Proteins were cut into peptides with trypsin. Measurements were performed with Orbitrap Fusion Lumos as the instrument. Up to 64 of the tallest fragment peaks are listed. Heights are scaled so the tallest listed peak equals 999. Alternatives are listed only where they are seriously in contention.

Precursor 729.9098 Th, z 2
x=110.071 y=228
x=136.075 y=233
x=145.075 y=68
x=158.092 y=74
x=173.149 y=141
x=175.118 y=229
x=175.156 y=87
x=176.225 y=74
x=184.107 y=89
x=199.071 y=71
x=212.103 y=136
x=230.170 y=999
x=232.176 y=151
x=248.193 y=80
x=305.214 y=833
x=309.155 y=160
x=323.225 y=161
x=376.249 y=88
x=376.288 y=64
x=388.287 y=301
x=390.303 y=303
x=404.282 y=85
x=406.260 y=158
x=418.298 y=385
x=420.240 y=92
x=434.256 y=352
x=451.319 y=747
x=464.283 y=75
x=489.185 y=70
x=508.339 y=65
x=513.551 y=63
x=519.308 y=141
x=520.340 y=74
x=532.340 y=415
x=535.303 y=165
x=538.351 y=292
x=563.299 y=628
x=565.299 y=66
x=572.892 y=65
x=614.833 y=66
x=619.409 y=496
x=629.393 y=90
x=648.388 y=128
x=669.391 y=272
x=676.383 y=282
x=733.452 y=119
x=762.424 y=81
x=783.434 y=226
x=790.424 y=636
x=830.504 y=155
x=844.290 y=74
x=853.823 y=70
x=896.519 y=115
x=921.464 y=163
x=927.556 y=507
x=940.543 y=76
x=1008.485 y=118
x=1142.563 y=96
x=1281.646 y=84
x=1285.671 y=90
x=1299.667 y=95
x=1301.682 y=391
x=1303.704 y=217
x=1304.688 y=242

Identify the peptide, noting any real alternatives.
[TMTpro]-EELNMSK[TMTpro] (confident, 99%)

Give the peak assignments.
y1 at 451.319, y2 at 538.351, y3 at 669.391, y4 at 783.434, y5 at 896.519, b1 at 434.256, b2 at 563.299, b3 at 676.383, b4 at 790.424, b5 at 921.464, y2-18 at 520.340, a1 at 406.260, a2 at 535.303, a3 at 648.388, intact tag at 305.214

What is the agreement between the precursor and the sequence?
m/z calculated: 729.9095. Resulting error: +0.4 ppm.